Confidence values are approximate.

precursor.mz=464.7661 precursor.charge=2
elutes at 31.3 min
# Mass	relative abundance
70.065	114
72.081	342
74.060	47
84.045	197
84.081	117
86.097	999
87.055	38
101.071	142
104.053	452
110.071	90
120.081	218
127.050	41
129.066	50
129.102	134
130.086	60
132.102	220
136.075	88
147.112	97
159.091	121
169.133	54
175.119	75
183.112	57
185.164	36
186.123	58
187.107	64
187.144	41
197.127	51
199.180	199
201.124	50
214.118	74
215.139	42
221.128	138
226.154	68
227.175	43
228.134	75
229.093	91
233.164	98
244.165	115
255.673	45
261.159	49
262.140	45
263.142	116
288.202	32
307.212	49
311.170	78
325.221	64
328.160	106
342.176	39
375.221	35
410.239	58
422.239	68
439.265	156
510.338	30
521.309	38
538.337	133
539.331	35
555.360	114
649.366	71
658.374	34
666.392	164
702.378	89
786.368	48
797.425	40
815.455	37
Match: KPVNVQML, firm, 99%
Theoretical neutral mass: 927.5212 Da | Explained intensity: 61% | Bonds covered: 6 of 7 | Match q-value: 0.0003 | Protein match: Protein-glutamine gamma-glutamyltransferase E (TGM3, Q08188) | Location: 609-616 | Species: Homo sapiens | Cleavage: one end was not made by the enzyme
Peak annotations: 132.102 = y1, 263.142 = y2, 226.154 = b2, 325.221 = b3, 439.265 = b4, 538.337 = b5, 666.392 = b6, 797.425 = b7, 307.212 = b3-H2O, 422.239 = b4-NH3, 521.309 = b5-NH3, 261.159 = b5-NH3 2+, 649.366 = b6-NH3, 510.338 = a5, 169.133 = internal-PV-CO, 186.123 = internal-VN-CO, 197.127 = internal-PV, 214.118 = internal-VN, 228.134 = internal-VQ, 311.170 = internal-PVN, 342.176 = internal-NVQ, 410.239 = internal-PVNV, 70.065 = immonium P, 72.081 = immonium V, 84.045 = immonium Q-NH3, 84.081 = immonium K-NH3, 86.097 = immonium L/I, 87.055 = immonium N, 101.071 = immonium Q, 104.053 = immonium M

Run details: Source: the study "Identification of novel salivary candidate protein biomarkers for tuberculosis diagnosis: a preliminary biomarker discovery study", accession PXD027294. The sample was prepared from Homo sapiens. Recorded for this sample: material: saliva. Protease used: trypsin. The measurements used Q Exactive as the mass spectrometer and HCD for fragmentation.